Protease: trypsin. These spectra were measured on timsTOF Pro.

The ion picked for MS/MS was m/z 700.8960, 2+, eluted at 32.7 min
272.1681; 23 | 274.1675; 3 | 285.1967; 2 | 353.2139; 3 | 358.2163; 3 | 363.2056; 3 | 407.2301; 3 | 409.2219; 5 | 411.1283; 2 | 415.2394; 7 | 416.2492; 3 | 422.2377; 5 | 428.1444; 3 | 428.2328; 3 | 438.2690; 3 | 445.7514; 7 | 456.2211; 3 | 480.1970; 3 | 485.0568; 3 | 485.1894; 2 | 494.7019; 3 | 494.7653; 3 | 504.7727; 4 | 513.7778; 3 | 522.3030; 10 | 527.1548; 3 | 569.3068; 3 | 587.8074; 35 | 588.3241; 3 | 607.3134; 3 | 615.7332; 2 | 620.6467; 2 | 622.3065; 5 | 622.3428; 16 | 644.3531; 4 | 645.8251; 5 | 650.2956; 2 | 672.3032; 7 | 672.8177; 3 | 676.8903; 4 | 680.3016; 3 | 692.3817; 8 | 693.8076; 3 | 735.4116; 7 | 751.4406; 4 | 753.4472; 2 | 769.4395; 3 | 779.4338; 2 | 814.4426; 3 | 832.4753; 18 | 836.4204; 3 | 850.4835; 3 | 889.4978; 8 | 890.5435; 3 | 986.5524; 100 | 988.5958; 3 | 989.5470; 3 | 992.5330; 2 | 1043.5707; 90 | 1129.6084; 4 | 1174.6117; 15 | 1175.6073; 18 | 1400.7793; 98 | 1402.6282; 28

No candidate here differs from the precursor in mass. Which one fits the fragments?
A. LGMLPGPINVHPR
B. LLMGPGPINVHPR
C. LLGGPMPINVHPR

(B)

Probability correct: 0.99
Labelled peaks: [(272.1681, "y2"), (622.3428, "y5"), (735.4116, "y6"), (832.4753, "y7"), (889.4978, "y8"), (986.5524, "y9"), (1043.5707, "y10"), (1174.6117, "y11"), (587.8074, "y11++"), (644.3531, "y12++"), (358.2163, "b3"), (415.2394, "b4"), (569.3068, "b6"), (779.4338, "b8"), (1129.6084, "b11"), (513.7778, "y10-NH3++"), (692.3817, "p-NH3++"), (1400.7793, "p"), (1175.6073, "y11 13C")]